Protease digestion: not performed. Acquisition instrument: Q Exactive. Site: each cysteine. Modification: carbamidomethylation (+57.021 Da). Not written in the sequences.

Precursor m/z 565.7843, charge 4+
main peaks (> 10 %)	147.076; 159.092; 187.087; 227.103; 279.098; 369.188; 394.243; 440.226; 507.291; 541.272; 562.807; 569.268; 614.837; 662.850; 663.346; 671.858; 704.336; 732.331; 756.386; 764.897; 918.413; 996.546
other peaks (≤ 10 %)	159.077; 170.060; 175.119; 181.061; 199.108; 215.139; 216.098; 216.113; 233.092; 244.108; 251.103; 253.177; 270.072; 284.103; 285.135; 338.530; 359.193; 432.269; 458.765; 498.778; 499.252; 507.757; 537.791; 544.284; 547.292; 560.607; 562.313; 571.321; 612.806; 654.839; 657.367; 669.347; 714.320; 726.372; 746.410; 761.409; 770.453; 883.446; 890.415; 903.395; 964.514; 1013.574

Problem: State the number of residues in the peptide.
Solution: The peptide is 18 residues long.

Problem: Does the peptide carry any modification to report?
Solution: Negative.

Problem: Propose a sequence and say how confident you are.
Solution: RPDAEYWNSQPEILERTR (confidence 99%)

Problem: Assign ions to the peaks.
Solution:
* 507.291 = y8++
* 732.331 = b6+
* 569.268 = b5+
* 159.092 = imm(W)
* 671.858 = y11++
* 614.837 = y10++
* 704.336 = a6+
* 663.346 = y11-NH3++
* 918.413 = b7+
* 996.546 = y8-NH3+
* 756.386 = y12-NH3++
* 764.897 = y12++
* 369.188 = b3+
* 394.243 = y6++
* 227.103 = internal-PE
* 541.272 = a5+
* 440.226 = b4+
* 562.807 = y9-NH3++
* 662.850 = y11-H2O++
* 458.765 = y7++
* 657.367 = y5-NH3+
* 175.119 = y1+
* 1013.574 = y8+
* 890.415 = a7+
* 571.321 = y9++
* 498.778 = y8-NH3++
* 714.320 = b6-H2O+
* 770.453 = y6-NH3+
* 216.098 = internal-SQ
* 199.108 = internal-PE-CO
* 338.530 = y8+++
* 562.313 = y9-H2O++
* 432.269 = y3+
* 544.284 = y4-NH3+
* 285.135 = b5++

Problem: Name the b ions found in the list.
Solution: b3, b4, b5, b6 and b7.

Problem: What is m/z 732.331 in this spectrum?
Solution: At m/z 732.331: b6+, corresponding to the first 6 residues (RPDAEY), charge 1+.

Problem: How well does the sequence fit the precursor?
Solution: The calculated m/z equals 565.7831; accordingly, the error equals +2.1 ppm.

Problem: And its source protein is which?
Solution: H-2 class II histocompatibility antigen, A-D beta chain (H2-Ab1, P01921, Mus musculus), residues 82 to 99 (not unique: other genes encoding it, 5).